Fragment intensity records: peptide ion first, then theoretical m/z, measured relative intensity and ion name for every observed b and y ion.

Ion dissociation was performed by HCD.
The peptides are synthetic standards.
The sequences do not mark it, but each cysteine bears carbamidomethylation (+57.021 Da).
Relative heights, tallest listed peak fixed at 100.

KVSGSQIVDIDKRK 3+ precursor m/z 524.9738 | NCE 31
147.11 <3> y1
152.11 <1> y2^2+
216.16 <12> y3^2+
228.17 <8> b2
273.67 <2> y4^2+
294.16 <4> b6^2+
303.21 <7> y2
315.20 <2> b3
330.21 <16> y5^2+
350.70 <4> b7^2+
372.22 <1> b4
387.73 <10> y6^2+
400.24 <1> b8^2+
431.31 <24> y3
437.26 <13> y7^2+
457.75 <1> b9^2+
459.26 <2> b5
493.80 <3> y8^2+
514.29 <1> b10^2+
546.34 <15> y4
557.83 <2> y9^2+
587.31 <32> b6
601.35 <4> y10^2+
629.86 <9> y11^2+
659.42 <11> y5
673.38 <100> y12^2+
700.40 <22> b7
713.90 <7> b13^2+
722.91 <52> y13^2+
774.45 <38> y6
799.47 <2> b8
873.52 <22> y7
914.49 <5> b9
986.60 <4> y8
1114.66 <1> y9
1142.61 <2> b11
1258.71 <1> y11

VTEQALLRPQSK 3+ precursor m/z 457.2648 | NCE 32
147.11 <33> y1
201.12 <52> b2
234.14 <24> y2
308.18 <4> y5^2+
362.20 <3> y3
364.72 <11> y6^2+
421.27 <17> y7^2+
456.78 <40> y8^2+
459.26 <44> y4
520.81 <42> y9^2+
585.34 <41> y10^2+
615.36 <51> y5
635.86 <71> y11^2+
728.44 <81> y6
841.53 <63> y7
912.56 <100> y8
1040.62 <33> y9

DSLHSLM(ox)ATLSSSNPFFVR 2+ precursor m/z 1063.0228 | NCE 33
175.12 <45> y1
203.07 <5> b2
274.19 <10> y2
421.26 <8> y3
453.21 <100> b4
540.24 <75> b5
653.33 <39> b6
665.38 <52> y5
779.42 <9> y6
800.36 <32> b7
866.45 <26> y7
871.40 <19> b8
905.45 <52> y16^2+
953.48 <44> y8
1005.51 <6> y18^2+
1040.52 <86> y9
1153.60 <56> y10
1254.65 <63> y11
1325.68 <68> y12
1472.72 <10> y13
1672.84 <21> y15

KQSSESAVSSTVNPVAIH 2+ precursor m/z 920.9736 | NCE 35
156.08 <100> y1
257.16 <8> b2
269.16 <32> y2
340.20 <24> y3
344.19 <6> b3
452.72 <2> b9^2+
536.32 <24> y5
560.27 <4> b5
647.30 <3> b6
650.36 <10> y6
653.32 <4> b13^2+
701.84 <5> b14^2+
718.34 <7> b7
749.43 <2> y7
817.41 <17> b8
850.48 <2> y8
904.44 <5> b9
937.51 <3> y9
991.47 <2> b10
1024.54 <10> y10
1092.52 <6> b11
1191.59 <5> b12
1194.65 <3> y12
1281.68 <2> y13
1305.63 <12> b13

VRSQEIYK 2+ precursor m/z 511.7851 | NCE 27
147.11 <45> y1
310.18 <66> y2
343.21 <6> b3
357.20 <3> b6^2+
423.26 <17> y3
471.27 <2> b4
600.31 <56> b5
713.39 <100> b6
767.39 <8> y6
876.46 <73> b7

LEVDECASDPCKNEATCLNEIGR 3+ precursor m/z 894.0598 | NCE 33
175.12 <8> y1
232.14 <17> y2
243.13 <100> b2
342.20 <7> b3
345.22 <16> y3
457.23 <9> b4
474.27 <10> y4
588.31 <23> y5
701.39 <16> y6
702.85 <8> y12^2+
746.30 <2> b6
782.86 <6> y13^2+
831.39 <70> y14^2+
861.42 <28> y7
888.90 <7> y15^2+
932.42 <9> y16^2+
962.47 <41> y8
967.94 <10> y17^2+
1019.40 <3> b9
1033.51 <38> y9
1047.95 <13> y18^2+
1103.96 <9> b19^2+
1112.47 <7> y19^2+
1162.55 <16> y10
1169.99 <18> y20^2+
1219.52 <16> y21^2+
1276.59 <28> y11
1284.04 <3> y22^2+
1404.69 <9> y12
1661.77 <14> y14

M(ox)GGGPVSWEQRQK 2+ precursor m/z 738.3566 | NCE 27
147.11 <10> y1
205.06 <24> b2
262.09 <11> b3
275.17 <7> y2
319.11 <28> b4
431.27 <22> y3
481.25 <9> y7^2+
515.23 <30> b6
559.33 <28> y4
579.31 <30> y9^2+
602.26 <7> b7
607.82 <28> y10^2+
636.33 <37> y11^2+
664.84 <24> y12^2+
688.37 <32> y5
874.45 <38> y6
917.38 <11> b9
961.48 <100> y7
1045.44 <8> b10
1157.61 <35> y9
1201.54 <11> b11
1214.63 <11> y10
1271.65 <12> y11
1328.67 <8> y12

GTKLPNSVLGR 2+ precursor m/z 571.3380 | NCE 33
159.08 <1> b2
175.12 <5> y1
232.14 <1> y2
287.17 <7> b3
345.22 <1> y3
371.71 <5> y7^2+
400.26 <24> b4
428.26 <1> y8^2+
444.29 <1> y4
492.30 <4> y9^2+
531.32 <3> y5
645.37 <4> y6
698.38 <1> b7
742.42 <100> y7
855.50 <18> y8
983.60 <2> y9

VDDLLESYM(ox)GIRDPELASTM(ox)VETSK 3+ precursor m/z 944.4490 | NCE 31
147.11 <17> y1
215.10 <17> b2
234.14 <20> y2
330.13 <100> b3
335.19 <21> y3
443.21 <23> b4
464.24 <15> y4
556.30 <6> b5
563.30 <9> y5
790.39 <13> y14^2+
811.39 <7> y7
875.44 <11> y16^2+
898.42 <16> y8
948.96 <9> y17^2+
969.46 <15> y9
1030.49 <6> y18^2+
1074.00 <24> y19^2+
1082.54 <12> y10
1138.52 <32> y20^2+
1195.07 <18> y21^2+
1251.61 <5> y22^2+
1308.64 <11> y12